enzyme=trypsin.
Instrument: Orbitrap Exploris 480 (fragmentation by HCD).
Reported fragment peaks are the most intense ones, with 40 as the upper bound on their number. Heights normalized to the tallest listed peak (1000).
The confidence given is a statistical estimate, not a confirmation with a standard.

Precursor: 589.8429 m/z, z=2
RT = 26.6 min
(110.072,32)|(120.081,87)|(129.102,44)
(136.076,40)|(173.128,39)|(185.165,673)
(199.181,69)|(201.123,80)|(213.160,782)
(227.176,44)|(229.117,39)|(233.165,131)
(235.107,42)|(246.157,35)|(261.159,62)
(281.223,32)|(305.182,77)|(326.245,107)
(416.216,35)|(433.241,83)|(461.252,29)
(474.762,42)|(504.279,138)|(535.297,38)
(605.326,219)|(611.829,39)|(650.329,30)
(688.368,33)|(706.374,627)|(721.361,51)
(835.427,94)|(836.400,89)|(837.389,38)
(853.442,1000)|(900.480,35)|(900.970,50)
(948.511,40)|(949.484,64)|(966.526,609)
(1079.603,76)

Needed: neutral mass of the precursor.
M = (m/z − 1.00728) × 2 = 1177.671 Da.

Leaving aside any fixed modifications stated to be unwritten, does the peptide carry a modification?
No, nothing to report.

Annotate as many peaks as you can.
  305.182 y(3)
  433.241 y(4)
  504.279 y(5)
  605.326 y(6)
  706.374 y(7)
  853.442 y(8)
  966.526 y(9)
  1079.603 y(10)
  213.160 b(2)
  326.245 b(3)
  129.102 y(1)-H2O
  201.123 y(2)-NH3
  416.216 y(4)-NH3
  688.368 y(7)-H2O
  835.427 y(8)-H2O
  948.511 y(9)-H2O
  474.762 y(9)-H2O^2+
  185.165 a(2)
  199.181 int. LI-CO
  227.176 int. LI
  233.165 int. IF-CO
  261.159 int. IF
  120.081 Imm-F

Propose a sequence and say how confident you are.
#1 VLIFTTAQSAK - 99%

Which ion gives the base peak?
Ion: y(8). m/z: 853.442. Corresponds to the last 8 residues (FTTAQSAK), charge 1+.

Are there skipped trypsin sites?
Count: 0.